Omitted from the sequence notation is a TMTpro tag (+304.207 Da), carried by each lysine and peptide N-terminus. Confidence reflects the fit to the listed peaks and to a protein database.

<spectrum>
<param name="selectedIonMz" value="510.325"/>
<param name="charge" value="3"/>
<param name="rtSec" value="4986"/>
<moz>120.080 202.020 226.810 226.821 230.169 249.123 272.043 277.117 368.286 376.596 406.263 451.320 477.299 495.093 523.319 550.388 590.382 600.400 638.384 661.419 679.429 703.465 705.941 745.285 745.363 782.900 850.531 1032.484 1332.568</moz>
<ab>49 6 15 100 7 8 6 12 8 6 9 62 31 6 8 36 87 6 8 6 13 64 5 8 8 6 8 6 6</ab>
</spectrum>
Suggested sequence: TALLFEVK
Confidence in the match: near certain, 99%
Also possible: none
Modified residues: only the fixed ones
Explained intensity: 64%
Cleavages seen: 7 of 7
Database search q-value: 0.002
Protein's organism: Bdellovibrio bacteriovorus
Measured neutral mass: 1527.953 Da
Stretches of unproven order: none
Annotation: 451.320 = y1 +K, 550.388 = y2 +V, 679.429 = y3 +E, 406.263 = b1 +T, 477.299 = b2 +A, 590.382 = b3 +L, 703.465 = b4 +L, 850.531 = b5 +F, 661.419 = y3-H2O, 249.123 = internal-FE-CO, 277.117 = internal-FE, 120.080 = imm(F)

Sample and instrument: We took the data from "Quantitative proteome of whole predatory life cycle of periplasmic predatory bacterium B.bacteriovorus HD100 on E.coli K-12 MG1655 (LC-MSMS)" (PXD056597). Taxon: Bdellovibrio bacteriovorus HD100. Cleaved with trypsin. Mass spectrometer: Orbitrap Fusion Lumos.